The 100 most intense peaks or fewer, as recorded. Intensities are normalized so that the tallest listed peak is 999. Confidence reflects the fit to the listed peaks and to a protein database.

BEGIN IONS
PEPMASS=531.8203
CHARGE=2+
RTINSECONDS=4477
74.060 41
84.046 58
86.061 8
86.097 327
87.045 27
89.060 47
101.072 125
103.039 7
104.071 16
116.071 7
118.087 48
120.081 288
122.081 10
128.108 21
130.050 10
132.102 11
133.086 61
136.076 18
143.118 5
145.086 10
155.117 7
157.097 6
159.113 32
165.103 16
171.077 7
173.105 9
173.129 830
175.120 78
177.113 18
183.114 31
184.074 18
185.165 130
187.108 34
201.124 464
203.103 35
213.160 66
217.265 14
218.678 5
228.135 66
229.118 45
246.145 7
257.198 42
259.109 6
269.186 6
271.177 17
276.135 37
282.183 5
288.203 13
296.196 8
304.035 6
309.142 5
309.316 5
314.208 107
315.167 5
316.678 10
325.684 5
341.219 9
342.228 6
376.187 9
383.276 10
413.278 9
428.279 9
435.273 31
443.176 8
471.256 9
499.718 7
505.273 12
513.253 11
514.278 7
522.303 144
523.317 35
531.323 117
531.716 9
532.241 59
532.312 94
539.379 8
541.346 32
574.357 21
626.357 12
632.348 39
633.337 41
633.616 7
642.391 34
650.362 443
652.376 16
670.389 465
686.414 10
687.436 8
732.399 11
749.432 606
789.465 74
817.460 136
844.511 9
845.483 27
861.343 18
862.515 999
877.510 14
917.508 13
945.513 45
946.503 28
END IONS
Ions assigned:
862.515	y7
173.129	a2
749.432	y6
201.124	b2
650.362	y5
86.097	immonium L/I
120.081	immonium F
522.303	y4
185.165	int. VI-28
101.072	immonium Q
314.208	b3
175.120	y1
228.135	int. VQ
213.160	int. VI
84.046	immonium Q-17
633.337	y5-17
74.060	a1
632.348	y5-18
183.114	b2-18
435.273	y3
845.483	y7-17
271.177	y2-17
288.203	y2
505.273	y4-17
732.399	y6-17
316.678	y5-18^2
341.219	int. IVQ
413.278	b4
844.511	y7-18
296.196	b3-18
315.167	int. VQS
325.684	y5^2
Top candidate: TVIVQSFLR
Reliability: 0.99
Theoretical neutral mass: 1061.6233 Da
Explained intensity: 72%
Source protein: PCI domain-containing protein 2 (PCID2, Q5JVF3)
Taxon: Homo sapiens
Measured neutral mass: 1061.626 Da
Order not shown by the fragments: T1-V2

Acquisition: Taxonomy: Homo sapiens. Recorded for this sample: extract: MHC class I immunoprecipitated peptides. The samples were not digested with a protease. MS instrument: orbitrap.